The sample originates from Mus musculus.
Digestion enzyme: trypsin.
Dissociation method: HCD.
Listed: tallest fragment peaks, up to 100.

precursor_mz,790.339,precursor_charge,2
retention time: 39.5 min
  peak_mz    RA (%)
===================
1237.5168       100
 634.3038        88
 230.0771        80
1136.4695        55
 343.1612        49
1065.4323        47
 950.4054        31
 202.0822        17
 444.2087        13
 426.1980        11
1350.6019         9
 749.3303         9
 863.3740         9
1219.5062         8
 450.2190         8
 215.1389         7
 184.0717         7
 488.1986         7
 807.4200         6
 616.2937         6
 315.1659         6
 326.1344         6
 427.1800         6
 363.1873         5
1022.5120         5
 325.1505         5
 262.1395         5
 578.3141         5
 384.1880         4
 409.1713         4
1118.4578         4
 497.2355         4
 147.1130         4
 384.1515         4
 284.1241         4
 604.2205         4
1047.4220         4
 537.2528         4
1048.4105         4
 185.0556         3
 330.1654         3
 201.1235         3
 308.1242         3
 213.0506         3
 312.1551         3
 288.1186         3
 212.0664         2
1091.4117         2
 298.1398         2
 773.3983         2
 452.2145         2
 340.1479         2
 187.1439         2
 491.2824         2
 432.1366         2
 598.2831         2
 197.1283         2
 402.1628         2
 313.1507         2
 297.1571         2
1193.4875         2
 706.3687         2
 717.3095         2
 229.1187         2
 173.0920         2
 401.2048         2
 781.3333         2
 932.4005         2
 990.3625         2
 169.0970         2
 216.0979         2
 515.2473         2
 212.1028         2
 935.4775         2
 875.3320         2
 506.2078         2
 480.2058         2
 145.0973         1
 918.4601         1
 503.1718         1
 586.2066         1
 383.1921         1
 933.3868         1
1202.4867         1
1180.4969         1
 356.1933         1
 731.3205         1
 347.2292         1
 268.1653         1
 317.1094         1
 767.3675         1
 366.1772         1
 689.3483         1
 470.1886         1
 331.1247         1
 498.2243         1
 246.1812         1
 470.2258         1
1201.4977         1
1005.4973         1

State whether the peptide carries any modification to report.
None to report.

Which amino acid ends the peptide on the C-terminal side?
Lysine, symbol K.

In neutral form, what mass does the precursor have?
1578.663 Da, from (m/z − 1.00728) × 2.

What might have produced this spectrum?
NDITADSNDPSSTDK
Probability: 99%

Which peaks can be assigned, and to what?
145.0973 int(TA-CO); 147.1130 y1; 173.0920 int(TA); 187.1439 int(IT-CO); 197.1283 int(IT-H2O); 201.1235 int(DI-CO); 202.0822 a2; 212.0664 b2-H2O; 213.0506 b2-NH3; 215.1389 int(IT); 229.1187 int(DI); 230.0771 b2; 262.1395 y2; 288.1186 int(TAD); 312.1551 int(DIT-H2O); 315.1659 a3; 317.1094 int(DSN); 325.1505 b3-H2O; 326.1344 b3-NH3; 330.1654 int(DIT); 343.1612 b3; 363.1873 y3; 401.2048 int(DITA); 426.1980 b4-H2O; 427.1800 b4-NH3; 432.1366 int(DSND); 444.2087 b4; 450.2190 y4; 488.1986 int(PSSTD); 497.2355 b5-H2O; 498.2243 b5-NH3; 515.2473 b5; 537.2528 y5; 616.2937 y6-H2O; 634.3038 y6; 717.3095 b7; 731.3205 y7-H2O; 749.3303 y7; 781.3333 precursor-H2O++; 863.3740 y8; 932.4005 y9-H2O; 933.3868 y9-NH3; 950.4054 y9; 1047.4220 y10-H2O; 1048.4105 y10-NH3; 1065.4323 y10; 1118.4578 y11-H2O; 1136.4695 y11; 1219.5062 y12-H2O; 1237.5168 y12; 1350.6019 y13
Another precursor seems to contribute: APNTPASGANGDGSM[Oxidation]SQTQSGSTVK (3+, m/z 789.36): 169.0970 b2; 246.1812 y2; 347.2292 y3; 384.1880 b4; 491.2824 y5; 578.3141 y6; 706.3687 y7; 767.3675 b9; 807.4200 y8; 935.4775 y9; 1022.5120 y10